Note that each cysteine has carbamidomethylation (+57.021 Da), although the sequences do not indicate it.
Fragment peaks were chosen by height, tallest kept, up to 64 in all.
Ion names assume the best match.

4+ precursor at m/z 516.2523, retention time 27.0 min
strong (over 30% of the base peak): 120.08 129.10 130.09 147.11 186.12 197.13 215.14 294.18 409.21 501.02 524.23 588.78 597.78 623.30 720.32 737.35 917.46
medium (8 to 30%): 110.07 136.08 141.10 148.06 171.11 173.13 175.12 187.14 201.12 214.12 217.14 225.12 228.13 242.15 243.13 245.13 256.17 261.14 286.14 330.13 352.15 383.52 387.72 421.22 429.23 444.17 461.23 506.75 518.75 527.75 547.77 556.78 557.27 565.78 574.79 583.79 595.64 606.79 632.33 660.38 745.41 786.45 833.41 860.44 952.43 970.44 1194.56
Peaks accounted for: 110.07: Imm-H, 120.08: Imm-F, 129.10: y1-H2O, 130.09: y1-NH3, 147.11: y1, 171.11: internal IG, 186.12: internal GK, 214.12: internal NV, 215.14: a2, 225.12: b2-H2O, 228.13: internal IN, 243.13: b2, 294.18: y2, 330.13: internal VDD, 387.72: b7-H2O 2+, 409.21: y3, 444.17: internal NVDD, 461.23: b8-H2O 2+, 518.75: b9-H2O 2+, 524.23: y4, 527.75: b9 2+, 597.78: b11-H2O 2+, 606.79: b11 2+, 623.30: y5, 660.38: b6-H2O, 720.32: y6-NH3, 737.35: y6, 833.41: y7-NH3, 1194.56: b11-H2O
Call: EIGKHINM[+15.9949]DGTINVDDFK (confident, 99%)
Modifications: oxidation on M8
Molecular formula: C88H140N24O31S
Calculated mass: 2060.9837 Da
Bonds covered: 9 of 17
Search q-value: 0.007
Taxon: Homo sapiens
Neutral mass: 2060.980 Da
Order taken from the database: E1-I2, G3-D9, G10-T11

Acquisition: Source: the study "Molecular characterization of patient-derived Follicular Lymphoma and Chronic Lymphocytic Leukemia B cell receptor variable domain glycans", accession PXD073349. The sample was obtained from Homo sapiens. Sample conditions: material: B cell receptor immunoglobulin (gel band); isotype: IgM. Digestion enzyme: trypsin. Which instrument? Orbitrap Exploris 480.